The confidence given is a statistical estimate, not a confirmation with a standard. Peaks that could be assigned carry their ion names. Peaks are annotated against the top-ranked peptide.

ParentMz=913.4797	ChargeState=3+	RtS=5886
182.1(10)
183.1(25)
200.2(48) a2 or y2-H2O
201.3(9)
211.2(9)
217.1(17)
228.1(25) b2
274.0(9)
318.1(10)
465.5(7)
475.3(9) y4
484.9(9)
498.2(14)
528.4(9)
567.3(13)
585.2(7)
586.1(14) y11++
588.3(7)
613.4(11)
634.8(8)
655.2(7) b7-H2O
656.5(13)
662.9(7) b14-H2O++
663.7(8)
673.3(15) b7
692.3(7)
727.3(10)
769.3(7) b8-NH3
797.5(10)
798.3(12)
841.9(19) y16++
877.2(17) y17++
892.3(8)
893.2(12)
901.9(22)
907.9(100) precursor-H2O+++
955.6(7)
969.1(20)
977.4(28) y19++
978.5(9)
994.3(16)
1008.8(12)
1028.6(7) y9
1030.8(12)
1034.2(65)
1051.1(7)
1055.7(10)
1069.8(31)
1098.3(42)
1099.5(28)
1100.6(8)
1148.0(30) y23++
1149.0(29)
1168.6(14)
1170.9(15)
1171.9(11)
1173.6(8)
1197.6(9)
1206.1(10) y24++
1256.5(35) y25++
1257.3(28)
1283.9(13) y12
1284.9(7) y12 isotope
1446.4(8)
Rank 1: QVTDTGAIEAAVDAIIAANPDKVEQAK
Match confidence: 90%
Close rivals: -
PTMs: none
Elemental formula: C117H196N32O43
Error: +1.4 ppm
Source protein: Aspartyl/glutamyl-tRNA(Asn/Gln) amidotransferase subunit B (gatB, A9VWZ8)
Residues: 427-453
Protein's organism: Methylorubrum extorquens
Neutral mass: 2737.417 Da

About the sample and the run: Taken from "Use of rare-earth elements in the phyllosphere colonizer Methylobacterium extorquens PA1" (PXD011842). The specimen is from Methylorubrum extorquens PA1. Sample details: strain: PA1; material: bacterial cells. The digesting enzyme was trypsin. Precursors were fragmented using HCD; instrument: Orbitrap Fusion. Fragment m/z values are accurate only to about 0.5.